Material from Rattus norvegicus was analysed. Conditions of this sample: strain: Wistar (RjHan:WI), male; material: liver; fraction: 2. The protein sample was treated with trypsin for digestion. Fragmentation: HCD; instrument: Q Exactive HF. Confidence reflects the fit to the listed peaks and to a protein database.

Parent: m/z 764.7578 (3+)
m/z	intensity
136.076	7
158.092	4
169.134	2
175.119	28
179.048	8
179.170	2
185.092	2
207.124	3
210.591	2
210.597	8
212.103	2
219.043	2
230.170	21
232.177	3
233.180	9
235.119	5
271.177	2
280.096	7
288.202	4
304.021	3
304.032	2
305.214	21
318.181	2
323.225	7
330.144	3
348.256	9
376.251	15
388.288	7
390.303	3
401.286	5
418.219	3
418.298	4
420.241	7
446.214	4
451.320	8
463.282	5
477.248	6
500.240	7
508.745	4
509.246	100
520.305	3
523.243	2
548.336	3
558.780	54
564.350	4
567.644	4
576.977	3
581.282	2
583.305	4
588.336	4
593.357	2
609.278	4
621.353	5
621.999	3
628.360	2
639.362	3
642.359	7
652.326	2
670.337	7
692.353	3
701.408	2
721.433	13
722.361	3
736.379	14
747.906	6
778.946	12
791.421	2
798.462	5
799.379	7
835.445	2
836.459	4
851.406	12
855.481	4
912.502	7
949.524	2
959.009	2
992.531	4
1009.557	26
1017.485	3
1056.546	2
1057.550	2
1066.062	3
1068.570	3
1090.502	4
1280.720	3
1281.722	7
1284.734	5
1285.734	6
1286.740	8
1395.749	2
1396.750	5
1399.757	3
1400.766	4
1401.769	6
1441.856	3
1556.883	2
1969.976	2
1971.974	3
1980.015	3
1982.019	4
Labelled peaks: 175.119: y1; 1009.557: y9; 305.214: intact tag; 376.251: b1; 736.379: b5; 721.433: y10²⁺; 851.406: b6; 778.946: y11²⁺; 348.256: a1; 912.502: y8; 642.359: b7²⁺; 136.076: Imm-Y; 747.906: b10²⁺; 621.353: b4; 401.286: y3; 798.462: y6; 463.282: b2; 158.092: y1-NH3; 288.202: y2; 992.531: y9-NH3; 564.350: y4; 609.278: int. PGGPHY; 855.481: y7; 446.214: int. PGGPH; 836.459: y12²⁺; 520.305: b3; 1441.856: y10; 593.357: a4; 212.103: int. PGG; 1556.883: y11; 701.408: y5; 959.009: y15²⁺; 271.177: y2-NH3
Peptide candidates:
1. (+304.21)-ASGTN(+0.98)DK(+304.21)PGGPHYILR (0.99)
Monoisotopic mass: 2291.2519 Da
Mass error: -0.2 ppm
Explained intensity: 37%
Cleavages seen: 15 of 15
Precursor neutral mass: 2291.252 Da
Stretches of unproven order: none